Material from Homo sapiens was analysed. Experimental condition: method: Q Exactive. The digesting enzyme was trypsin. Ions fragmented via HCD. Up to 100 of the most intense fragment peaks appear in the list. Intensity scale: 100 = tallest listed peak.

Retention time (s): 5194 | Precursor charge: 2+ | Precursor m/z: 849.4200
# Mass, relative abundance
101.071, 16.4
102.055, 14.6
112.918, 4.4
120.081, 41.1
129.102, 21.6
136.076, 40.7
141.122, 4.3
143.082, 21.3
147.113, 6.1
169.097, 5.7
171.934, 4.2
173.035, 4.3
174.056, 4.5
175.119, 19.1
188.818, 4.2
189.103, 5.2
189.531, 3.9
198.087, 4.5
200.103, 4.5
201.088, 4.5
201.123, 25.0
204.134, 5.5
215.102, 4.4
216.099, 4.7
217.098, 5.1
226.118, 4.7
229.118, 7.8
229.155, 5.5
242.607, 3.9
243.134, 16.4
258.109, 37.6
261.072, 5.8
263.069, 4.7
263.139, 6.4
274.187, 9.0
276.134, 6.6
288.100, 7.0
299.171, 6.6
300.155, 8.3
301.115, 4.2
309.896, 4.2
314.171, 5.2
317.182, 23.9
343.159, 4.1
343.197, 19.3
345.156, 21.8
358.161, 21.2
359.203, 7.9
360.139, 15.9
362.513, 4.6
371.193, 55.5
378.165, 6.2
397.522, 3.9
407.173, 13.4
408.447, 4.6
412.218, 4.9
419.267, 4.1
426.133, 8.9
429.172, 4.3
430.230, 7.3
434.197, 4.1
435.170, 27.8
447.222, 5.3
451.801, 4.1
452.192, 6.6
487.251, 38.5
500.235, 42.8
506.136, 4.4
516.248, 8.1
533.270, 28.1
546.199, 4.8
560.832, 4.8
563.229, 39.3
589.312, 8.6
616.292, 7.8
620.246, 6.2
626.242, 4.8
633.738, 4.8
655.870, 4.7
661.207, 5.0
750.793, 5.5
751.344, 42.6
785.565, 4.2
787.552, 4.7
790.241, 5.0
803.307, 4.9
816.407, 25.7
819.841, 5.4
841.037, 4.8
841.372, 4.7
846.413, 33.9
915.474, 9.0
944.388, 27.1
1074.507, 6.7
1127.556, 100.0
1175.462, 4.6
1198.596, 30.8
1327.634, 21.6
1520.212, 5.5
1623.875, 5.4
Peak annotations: 102.06 (Imm-E); 129.10 (y1-H2O+); 143.08 (b1+); 147.11 (y1+); 204.13 (y2+); 258.11 (b2+); 300.16 (int. LEG); 314.17 (int. IEA); 343.20 (a3+); 358.16 (int. DIE); 371.19 (b3+); 412.22 (y4-H2O+); 430.23 (y4+); 487.25 (y5+); 500.24 (b4+); 616.29 (y6+); 816.41 (y8+); 915.47 (y9+); 1127.56 (y11+); 1198.60 (y12+); 1327.63 (y13+)
Match: [Carbamyl]-VDIEAPDVSLEGPEGK (prob. 99%)
Modified residues: carbamylation on the N-terminus
Chemical formula: C72H116N18O29
Error: +5.8 ppm
Explained intensity: 40%
Protein's organism: Homo sapiens
Measured neutral mass: 1696.825 Da